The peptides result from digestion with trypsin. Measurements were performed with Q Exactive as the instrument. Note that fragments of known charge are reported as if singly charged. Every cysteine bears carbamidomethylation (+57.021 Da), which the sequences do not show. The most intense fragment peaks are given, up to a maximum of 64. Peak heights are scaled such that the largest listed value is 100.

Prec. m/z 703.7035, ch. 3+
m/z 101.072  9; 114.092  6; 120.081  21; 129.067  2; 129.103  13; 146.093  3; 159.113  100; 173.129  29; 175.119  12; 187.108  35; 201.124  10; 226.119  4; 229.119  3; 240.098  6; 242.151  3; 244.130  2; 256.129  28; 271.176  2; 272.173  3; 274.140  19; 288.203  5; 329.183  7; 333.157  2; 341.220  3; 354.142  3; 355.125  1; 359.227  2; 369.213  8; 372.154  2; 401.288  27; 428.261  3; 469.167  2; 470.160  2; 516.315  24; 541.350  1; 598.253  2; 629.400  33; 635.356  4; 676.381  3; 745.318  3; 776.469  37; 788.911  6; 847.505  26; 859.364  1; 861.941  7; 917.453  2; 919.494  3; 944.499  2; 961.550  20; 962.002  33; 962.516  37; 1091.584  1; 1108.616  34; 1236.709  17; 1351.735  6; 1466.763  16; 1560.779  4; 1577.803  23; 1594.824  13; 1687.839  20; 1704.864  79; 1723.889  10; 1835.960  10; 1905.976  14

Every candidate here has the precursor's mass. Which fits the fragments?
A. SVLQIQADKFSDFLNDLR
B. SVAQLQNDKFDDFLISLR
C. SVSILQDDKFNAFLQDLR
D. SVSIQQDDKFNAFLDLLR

Choice D, SVSIQQDDKFNAFLDLLR. b and y ions matched in the spectrum: 4 for A, 5 for B, 7 for C and 18 for D.

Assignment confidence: 99%
Ions assigned:
m/z 175.119: y1
m/z 288.203: y2
m/z 401.288: y3
m/z 516.315: y4
m/z 629.400: y5
m/z 776.469: y6
m/z 847.505: y7
m/z 961.550: y8
m/z 1108.616: y9
m/z 1236.709: y10
m/z 1351.735: y11
m/z 1466.763: y12
m/z 1594.824: y13
m/z 861.941: y14^2+
m/z 1835.960: y15
m/z 962.002: y16^2+
m/z 187.108: b2
m/z 274.140: b3
m/z 271.176: y2-17
m/z 1091.584: y9-17
m/z 1577.803: y13-17
m/z 788.911: y13-18^2+
m/z 1704.864: y14-18
m/z 1905.976: y16-17
m/z 256.129: b3-18
m/z 369.213: b4-18
m/z 159.113: a2
m/z 173.129: int. SI-28
m/z 201.124: int. SI
m/z 229.119: int. LD
m/z 242.151: int. IQ
m/z 244.130: int. DK
m/z 329.183: int. SIQ
m/z 333.157: int. FNA
m/z 372.154: int. QQD
m/z 101.072: Imm-Q
m/z 120.081: Imm-F